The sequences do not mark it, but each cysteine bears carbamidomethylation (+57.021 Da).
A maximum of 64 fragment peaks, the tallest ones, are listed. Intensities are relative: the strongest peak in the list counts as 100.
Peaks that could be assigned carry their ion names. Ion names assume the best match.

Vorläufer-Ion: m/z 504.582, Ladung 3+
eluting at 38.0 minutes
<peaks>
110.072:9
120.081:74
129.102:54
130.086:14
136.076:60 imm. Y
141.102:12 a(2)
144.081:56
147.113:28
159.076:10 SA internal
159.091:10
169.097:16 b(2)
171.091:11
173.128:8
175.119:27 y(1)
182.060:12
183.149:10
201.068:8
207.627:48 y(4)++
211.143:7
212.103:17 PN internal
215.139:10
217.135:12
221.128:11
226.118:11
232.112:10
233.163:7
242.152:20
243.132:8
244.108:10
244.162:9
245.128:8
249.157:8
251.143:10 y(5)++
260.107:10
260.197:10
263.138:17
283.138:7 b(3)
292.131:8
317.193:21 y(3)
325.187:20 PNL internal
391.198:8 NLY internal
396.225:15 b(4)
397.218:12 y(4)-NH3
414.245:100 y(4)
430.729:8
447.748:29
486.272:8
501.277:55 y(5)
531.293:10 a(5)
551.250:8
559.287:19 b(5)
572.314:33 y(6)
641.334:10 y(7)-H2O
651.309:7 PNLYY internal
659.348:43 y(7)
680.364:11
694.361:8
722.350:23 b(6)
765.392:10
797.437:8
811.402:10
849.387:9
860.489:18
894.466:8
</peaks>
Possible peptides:
#1 APNLYYMSASPAAR: 99%
Formula: C67H102N18O20S | Cleavages seen: 11 of 13 | Source protein: Glutathione S-transferase (PSYICH_LOCUS3508, A0A9P0CEJ0) | Residues: 2-15 | Precursor neutral mass: 1510.724 Da | Order not fixed by the main ion series: A1-P2

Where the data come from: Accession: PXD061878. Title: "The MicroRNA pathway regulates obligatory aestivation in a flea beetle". Taxonomy: Psylliodes chrysocephalus. Experimental condition: material: whole body, adult females (pool of 4). enzyme=trypsin. Precursors were fragmented using HCD; instrument: Q Exactive.